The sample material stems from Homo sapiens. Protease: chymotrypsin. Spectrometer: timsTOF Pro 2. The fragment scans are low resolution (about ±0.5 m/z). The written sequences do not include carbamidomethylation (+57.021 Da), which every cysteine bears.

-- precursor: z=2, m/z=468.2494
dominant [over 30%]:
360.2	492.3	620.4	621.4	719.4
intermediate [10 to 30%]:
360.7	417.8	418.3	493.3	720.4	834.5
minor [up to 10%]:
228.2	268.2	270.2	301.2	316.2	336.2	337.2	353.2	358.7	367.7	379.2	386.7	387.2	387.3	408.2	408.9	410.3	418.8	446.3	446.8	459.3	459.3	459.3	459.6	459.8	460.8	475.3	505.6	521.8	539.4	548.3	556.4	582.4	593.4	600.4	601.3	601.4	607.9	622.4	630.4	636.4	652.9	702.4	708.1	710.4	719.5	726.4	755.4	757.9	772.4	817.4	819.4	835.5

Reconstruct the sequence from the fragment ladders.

Since the precursor at m/z 468.2494 has charge 2+, its neutral mass is 934.484 Da.

y series | from C-terminus | start H2O + H+ (19.018):
y? 336.2: +317.2 = a gap (could be M + W, in either order)
y? 492.3: +156.1 = R
y? 620.4: +128.1 = K/Q
y? 719.4: +99.0 = V
y? 834.5: +115.1 = D
The whole peptide (MH+) lies 101.0 above the last y ion, matching T

Series: b; read from: N-terminus; start: a proton (1.007):
b? 316.2: +315.2 = a gap (could be E + W, in either order)
b? 600.4: +284.2 = a gap (could be F + H, or H + M(+15.99), or K/Q + R, in either order)
From the end of the b ladder to the whole peptide (MH+, less water): 317.1 = a gap (could be M + W, in either order)

That gives TDV(K/Q)R<317.2>; these steps do not settle the rest.

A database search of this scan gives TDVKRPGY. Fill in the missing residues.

317.2 Da is PGY, whose residues add up to 317.138.
Peptide mass: 934.487 Da (calculated).

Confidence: 0.99
Ion assignments: {"316.2": "b3", "336.2": "y3", "360.2": "y6 2+", "417.8": "y7 2+", "475.3": "y4-NH3", "492.3": "y4", "493.3": "y4 M+1", "582.4": "b5-H2O", "600.4": "b5", "601.3": "b5 M+1", "620.4": "y5", "621.4": "y5 M+1", "702.4": "y6-NH3", "719.4": "y6", "817.4": "y7-NH3", "834.5": "y7", "835.5": "y7 M+1"}